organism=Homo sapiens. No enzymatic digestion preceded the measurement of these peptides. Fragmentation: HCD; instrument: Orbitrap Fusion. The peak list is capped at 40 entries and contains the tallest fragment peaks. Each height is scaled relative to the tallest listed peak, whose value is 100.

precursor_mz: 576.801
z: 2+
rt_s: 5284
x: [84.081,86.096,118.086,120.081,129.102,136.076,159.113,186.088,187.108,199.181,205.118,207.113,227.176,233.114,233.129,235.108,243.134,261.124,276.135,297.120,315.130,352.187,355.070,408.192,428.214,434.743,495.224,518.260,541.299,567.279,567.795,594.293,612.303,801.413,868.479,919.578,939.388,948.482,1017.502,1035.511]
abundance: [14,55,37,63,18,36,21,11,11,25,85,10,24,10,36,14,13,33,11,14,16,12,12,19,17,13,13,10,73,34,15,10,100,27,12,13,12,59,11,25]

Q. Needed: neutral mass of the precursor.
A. 1151.587 Da, calculated as (m/z − 1.00728) × 2.

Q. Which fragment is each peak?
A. 118.086 -> y1 +V, 205.118 -> y2 +S, 352.187 -> y3 +F, 612.303 -> y5 +PY, 227.176 -> b2 +IL, 541.299 -> b5 +EGQ, 801.413 -> b7 +PY, 948.482 -> b8 +F, 1035.511 -> b9 +S, 187.108 -> y2-H2O, 594.293 -> y5-H2O, 1017.502 -> b9-H2O, 199.181 -> a2, 567.795 -> parent-H2O^2, 186.088 -> GQ internal, 207.113 -> FS-CO internal, 233.129 -> PY-CO internal, 235.108 -> FS internal, 243.134 -> LE internal, 261.124 -> PY internal, 297.120 -> EGQ-H2O internal, 315.130 -> EGQ internal, 408.192 -> PYF internal, 428.214 -> LEGQ internal, 495.224 -> PYFS internal, 86.096 -> immonium L/I, 120.081 -> immonium F, 136.076 -> immonium Y

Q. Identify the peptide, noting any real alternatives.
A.
- ILEGQPYFSV - 99%

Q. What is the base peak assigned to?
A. The annotation at m/z 612.303 is y5, which stands for the last 5 residues (PYFSV), charge 1+.

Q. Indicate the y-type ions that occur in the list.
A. y1, y2, y3 and y5.

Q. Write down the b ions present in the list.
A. b2, b5, b7, b8 and b9.

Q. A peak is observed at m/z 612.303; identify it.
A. For m/z 612.303, the assignment is y5: the last 5 residues (PYFSV), charge 1+.